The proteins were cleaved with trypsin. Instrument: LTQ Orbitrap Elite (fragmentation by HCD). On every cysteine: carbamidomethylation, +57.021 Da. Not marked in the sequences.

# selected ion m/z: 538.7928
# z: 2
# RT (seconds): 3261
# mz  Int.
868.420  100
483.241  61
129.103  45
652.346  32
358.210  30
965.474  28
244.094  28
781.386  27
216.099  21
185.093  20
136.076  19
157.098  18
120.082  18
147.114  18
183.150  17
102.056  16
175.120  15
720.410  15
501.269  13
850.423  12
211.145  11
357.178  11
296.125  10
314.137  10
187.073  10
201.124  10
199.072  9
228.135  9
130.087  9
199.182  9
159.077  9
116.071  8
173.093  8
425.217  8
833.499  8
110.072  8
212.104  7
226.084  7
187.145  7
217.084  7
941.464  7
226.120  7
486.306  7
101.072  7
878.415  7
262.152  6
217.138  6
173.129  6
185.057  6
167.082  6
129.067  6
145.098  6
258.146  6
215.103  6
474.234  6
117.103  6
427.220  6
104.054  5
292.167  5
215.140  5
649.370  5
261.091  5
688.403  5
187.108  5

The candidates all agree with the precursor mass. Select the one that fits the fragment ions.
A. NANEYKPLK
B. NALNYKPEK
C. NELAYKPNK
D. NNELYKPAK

C - NELAYKPNK. Matches (b and y ions) = 1 for A, 1 for B, 8 for C and 1 for D.

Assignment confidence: 99%
What each peak is:
y1	147.114
y3	358.210
y4	486.306
y5	649.370
y6	720.410
y7	833.499
b2	244.094
b3	357.178
y1-H2O	129.103
y1-NH3	130.087
b2-H2O	226.084
a2	216.099
Imm-E	102.056
Imm-Y	136.076